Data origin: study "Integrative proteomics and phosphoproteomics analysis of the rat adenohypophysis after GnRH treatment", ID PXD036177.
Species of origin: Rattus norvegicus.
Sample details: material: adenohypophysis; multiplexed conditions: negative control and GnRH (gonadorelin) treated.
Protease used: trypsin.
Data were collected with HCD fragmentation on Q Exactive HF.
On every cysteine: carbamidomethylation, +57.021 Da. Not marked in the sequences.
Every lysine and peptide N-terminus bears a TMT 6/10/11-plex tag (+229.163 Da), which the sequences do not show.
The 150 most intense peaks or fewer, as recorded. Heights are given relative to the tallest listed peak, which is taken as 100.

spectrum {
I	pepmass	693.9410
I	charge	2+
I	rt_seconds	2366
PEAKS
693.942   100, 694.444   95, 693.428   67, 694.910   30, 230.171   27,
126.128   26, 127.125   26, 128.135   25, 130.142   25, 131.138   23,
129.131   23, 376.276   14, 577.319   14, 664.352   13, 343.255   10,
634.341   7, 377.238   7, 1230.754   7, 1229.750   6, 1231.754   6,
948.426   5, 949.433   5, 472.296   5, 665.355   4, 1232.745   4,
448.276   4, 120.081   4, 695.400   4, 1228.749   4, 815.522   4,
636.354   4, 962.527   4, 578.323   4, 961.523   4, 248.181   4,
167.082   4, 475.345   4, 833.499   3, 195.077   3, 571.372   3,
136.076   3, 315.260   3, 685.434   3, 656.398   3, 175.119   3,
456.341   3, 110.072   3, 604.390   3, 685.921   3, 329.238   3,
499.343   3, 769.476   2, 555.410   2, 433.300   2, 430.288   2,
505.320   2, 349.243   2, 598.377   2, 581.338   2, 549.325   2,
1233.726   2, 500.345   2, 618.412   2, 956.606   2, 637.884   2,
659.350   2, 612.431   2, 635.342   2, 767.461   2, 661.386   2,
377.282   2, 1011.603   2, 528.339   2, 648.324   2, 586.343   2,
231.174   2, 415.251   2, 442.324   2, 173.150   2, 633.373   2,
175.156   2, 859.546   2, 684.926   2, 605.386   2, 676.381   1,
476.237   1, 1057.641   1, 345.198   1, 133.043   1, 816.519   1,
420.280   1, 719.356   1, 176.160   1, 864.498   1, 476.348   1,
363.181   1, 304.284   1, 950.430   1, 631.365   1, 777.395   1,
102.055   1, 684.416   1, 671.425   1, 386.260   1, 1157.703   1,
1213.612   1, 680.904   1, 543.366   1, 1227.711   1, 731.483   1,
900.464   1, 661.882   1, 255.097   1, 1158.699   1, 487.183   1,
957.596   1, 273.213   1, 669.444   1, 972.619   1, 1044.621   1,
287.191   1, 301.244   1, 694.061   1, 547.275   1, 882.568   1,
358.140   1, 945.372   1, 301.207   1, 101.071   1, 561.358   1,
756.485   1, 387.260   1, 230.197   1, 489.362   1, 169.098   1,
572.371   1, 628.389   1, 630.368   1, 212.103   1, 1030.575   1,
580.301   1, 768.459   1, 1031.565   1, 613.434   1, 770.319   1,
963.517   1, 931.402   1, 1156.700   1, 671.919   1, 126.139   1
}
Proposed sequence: GQLQILEK, probability 0.90
Mods: only the fixed ones
Share of listed intensity explained: 52%
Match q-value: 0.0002
From protein: Regulator of microtubule dynamics protein 2 (Rmdn2, Q498D5)
Protein's organism: Rattus norvegicus
Residues the ladder does not order: none
Fragment matches: {"693.94": "precursor++", "694.44": "precursor++ isotope", "230.17": "whole tag", "126.13": "reporter", "127.13": "reporter", "128.14": "reporter", "130.14": "reporter", "131.14": "reporter", "129.13": "reporter", "376.28": "y1", "685.43": "precursor-NH3++", "656.40": "b4", "769.48": "b5", "505.32": "y2", "618.41": "y3", "377.28": "y1 isotope", "1011.60": "b7", "528.34": "b3", "231.17": "whole tag isotope", "415.25": "b2", "859.55": "y5", "684.93": "precursor-H2O++", "102.06": "imm(E)", "731.48": "y4", "972.62": "y6", "287.19": "b1", "882.57": "b6", "101.07": "imm(Q)"}